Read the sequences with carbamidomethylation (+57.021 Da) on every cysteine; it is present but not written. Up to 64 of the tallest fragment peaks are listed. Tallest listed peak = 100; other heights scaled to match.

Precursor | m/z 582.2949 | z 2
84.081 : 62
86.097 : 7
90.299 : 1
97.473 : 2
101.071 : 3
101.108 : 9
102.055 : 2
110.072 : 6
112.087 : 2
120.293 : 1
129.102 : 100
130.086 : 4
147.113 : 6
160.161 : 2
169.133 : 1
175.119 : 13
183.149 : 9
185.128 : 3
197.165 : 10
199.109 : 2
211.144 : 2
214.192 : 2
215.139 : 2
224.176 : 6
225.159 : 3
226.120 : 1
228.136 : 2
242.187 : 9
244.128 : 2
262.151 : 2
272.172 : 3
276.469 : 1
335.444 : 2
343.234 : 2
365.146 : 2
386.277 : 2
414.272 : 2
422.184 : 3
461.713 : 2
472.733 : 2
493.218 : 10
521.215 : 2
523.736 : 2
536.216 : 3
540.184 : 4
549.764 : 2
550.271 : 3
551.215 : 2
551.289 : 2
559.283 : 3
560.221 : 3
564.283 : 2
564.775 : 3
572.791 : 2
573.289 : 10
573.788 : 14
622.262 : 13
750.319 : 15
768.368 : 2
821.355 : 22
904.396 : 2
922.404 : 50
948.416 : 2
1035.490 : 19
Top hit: KLTAQEACSR
ID confidence: very strong, 99%
Formula: C46H82N16O17S
Calculated monoisotopic mass: 1162.5765 Da
Share of listed intensity explained: 59%
Cleavages seen: 9 of 9
Source protein: Chromodomain Y-like protein 2 (CDYL2, Q8N8U2)
Taxon: Homo sapiens
Assignments: 175.119: y1; 262.151: y2; 422.184: y3; 493.218: y4; 622.262: y5; 750.319: y6; 821.355: y7; 922.404: y8; 1035.490: y9; 242.187: b2; 343.234: b3; 414.272: b4; 904.396: y8-H2O; 224.176: b2-H2O; 225.159: b2-NH3; 101.108: a1; 214.192: a2; 386.277: a4; 573.289: precursor-H2O++; 573.788: precursor-NH3++; 215.139: int(LT); 84.081: K-NH3 immonium; 86.097: L/I immonium; 101.071: Q immonium; 102.055: E immonium; 112.087: R-NH3 immonium

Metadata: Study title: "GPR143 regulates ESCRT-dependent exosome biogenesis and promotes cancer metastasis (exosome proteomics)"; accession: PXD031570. Biological source: Homo sapiens. Conditions of this sample: strain: MCF7; material: exosomes. Which instrument? Q Exactive.